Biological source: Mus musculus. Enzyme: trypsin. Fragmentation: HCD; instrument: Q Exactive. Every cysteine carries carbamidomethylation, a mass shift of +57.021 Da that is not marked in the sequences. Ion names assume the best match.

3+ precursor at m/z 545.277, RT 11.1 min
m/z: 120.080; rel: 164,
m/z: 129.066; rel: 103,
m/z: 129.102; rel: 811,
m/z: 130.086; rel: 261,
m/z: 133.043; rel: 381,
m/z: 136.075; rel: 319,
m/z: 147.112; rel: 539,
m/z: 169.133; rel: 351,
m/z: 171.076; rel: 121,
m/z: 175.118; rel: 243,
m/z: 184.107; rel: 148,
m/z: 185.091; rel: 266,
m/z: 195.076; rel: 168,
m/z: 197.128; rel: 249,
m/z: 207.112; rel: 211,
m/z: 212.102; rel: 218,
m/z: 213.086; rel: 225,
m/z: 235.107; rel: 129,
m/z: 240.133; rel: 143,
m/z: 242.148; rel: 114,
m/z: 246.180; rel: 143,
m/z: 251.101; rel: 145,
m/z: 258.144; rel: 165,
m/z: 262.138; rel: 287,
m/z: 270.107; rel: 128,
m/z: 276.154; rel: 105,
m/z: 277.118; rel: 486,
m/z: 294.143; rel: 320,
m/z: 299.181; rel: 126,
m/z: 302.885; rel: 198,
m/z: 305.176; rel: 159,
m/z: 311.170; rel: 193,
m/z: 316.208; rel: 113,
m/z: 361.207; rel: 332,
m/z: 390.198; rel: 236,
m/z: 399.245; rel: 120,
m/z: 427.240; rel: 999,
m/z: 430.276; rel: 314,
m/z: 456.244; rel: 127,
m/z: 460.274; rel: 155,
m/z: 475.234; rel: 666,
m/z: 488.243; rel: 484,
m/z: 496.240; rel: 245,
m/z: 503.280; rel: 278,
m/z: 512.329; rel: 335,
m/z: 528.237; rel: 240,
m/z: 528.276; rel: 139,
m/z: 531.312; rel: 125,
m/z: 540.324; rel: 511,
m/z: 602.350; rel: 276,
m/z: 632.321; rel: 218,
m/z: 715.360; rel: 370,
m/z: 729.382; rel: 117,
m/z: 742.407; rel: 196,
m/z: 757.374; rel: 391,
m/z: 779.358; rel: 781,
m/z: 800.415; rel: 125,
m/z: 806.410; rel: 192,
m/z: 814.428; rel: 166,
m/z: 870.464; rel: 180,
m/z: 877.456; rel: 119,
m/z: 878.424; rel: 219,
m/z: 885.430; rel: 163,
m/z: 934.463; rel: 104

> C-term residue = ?
Lysine (K)

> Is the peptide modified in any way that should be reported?
Yes, record oxidation on M10.

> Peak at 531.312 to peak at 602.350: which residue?
The interval measures 71.038 and matches alanine (A), residue mass 71.037.

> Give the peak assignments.
y1-H2O at 129.102 | y1-NH3 at 130.086 | Imm-C(cam) at 133.043 | y1 at 147.112 | int AAV at 242.148 | y2 at 262.138 | b3 at 299.181 | y3 at 361.207 | a4 at 399.245 | b4 at 427.240 | y4 at 460.274 | a5 at 512.329 | y5 at 531.312 | b5 at 540.324 | y6 at 602.350 | a7 at 729.382 | y8-CH4SO at 742.407 | b7 at 757.374 | y8 at 806.410 | y10-CH4SO at 870.464 | b9 at 885.430 | y10 at 934.463

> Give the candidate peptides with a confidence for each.
RAAQLCGAGM(ox)AAVVDK (confidence 99%)

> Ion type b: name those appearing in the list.
b3, b4, b5, b7 and b9.

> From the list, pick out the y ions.
y1, y2, y3, y4, y5, y6, y8 and y10.

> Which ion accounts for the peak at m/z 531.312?
The peak at m/z 531.312 is assigned to y5, which represents the last 5 residues (AVVDK), charge 1+.